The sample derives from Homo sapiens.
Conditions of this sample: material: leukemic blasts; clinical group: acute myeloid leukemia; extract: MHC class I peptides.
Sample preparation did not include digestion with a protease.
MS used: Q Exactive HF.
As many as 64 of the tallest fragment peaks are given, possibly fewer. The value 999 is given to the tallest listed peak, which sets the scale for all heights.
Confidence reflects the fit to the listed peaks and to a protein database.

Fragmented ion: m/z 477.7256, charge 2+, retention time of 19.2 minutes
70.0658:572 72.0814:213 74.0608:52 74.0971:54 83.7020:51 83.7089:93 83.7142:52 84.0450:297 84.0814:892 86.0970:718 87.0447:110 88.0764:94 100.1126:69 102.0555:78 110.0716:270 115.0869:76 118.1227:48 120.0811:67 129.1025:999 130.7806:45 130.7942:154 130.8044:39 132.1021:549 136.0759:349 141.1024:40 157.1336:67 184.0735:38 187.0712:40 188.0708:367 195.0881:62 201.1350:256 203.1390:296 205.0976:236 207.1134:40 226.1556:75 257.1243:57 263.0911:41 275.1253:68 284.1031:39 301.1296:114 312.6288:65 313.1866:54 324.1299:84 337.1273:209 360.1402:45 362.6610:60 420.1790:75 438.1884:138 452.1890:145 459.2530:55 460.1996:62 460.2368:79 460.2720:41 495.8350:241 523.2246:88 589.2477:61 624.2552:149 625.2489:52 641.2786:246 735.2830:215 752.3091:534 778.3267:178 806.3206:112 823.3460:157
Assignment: YHHGEQAL
Estimated probability: 99%
Formula: C42H59N13O13
Precursor error: +1.2 ppm
Share of listed intensity explained: 41%
Observed mass: 953.437 Da
Order not shown by the fragments: Y1-H2
Assignments: E-H2O immonium 84.05, L/I immonium 86.10, E immonium 102.06, H immonium 110.07, y1 132.10, Y immonium 136.08, y2 203.14, b2 301.13, b5^2 312.63, y3-H2O 313.19, int. HGE 324.13, b3-H2O 420.18, b3 438.19, int. HGEQ 452.19, y4 460.24, b5 624.26, b6-NH3 735.28, b6 752.31, b7-NH3 806.32, b7 823.35